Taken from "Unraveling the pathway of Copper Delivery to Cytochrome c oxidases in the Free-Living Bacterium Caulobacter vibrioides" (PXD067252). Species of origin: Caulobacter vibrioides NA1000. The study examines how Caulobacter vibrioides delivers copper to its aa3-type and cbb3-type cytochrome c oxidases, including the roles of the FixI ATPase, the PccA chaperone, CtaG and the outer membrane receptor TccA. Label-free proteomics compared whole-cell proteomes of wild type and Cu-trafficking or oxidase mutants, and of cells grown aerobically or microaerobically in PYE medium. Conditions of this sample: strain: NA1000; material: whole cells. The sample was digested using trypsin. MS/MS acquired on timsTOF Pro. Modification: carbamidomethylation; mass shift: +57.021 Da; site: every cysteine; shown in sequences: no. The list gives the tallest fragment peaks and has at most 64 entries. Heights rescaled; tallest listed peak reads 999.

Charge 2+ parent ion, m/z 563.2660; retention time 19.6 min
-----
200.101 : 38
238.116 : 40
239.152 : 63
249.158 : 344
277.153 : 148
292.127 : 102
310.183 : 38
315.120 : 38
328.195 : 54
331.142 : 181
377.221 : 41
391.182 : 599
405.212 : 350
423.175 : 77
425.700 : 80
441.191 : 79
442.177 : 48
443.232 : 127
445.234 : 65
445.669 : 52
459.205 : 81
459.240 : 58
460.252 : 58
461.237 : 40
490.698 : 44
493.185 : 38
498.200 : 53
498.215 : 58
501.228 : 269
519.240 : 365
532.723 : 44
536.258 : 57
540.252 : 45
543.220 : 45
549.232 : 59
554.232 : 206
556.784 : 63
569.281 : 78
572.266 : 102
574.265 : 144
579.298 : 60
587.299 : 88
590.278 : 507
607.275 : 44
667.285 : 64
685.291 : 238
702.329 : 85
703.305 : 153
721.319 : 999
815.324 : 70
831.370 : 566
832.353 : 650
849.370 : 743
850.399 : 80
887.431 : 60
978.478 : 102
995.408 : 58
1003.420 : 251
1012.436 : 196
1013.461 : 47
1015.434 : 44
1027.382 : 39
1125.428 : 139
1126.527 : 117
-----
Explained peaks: 391.18 y3, 519.24 y4, 590.28 y5, 721.32 y6, 849.37 y7, 1012.44 y8, 277.15 b2, 405.21 b3, 536.26 b4, 978.48 b8, 501.23 y4-H2O, 572.27 y5-H2O, 703.31 y6-H2O, 831.37 y7-H2O, 832.35 y7-NH3, 995.41 y8-NH3, 498.22 y8-NH3++, 249.16 a2, 377.22 a3, 292.13 internal-YQ, 328.20 internal-AQK, 331.14 internal-QMA, 459.21 internal-QMAQ, 459.24 internal-MAQK
ID: LYQMAQKDE
Chance of being right: 99%
Modifications: none | Molecular formula: C48H76N12O17S | Calculated mass: 1124.5172 Da | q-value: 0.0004 | Organism: Caulobacter vibrioides | Measured neutral mass: 1124.517 Da | Cleavage: one end was not made by the enzyme | Residues whose order the peaks leave open: K7-D8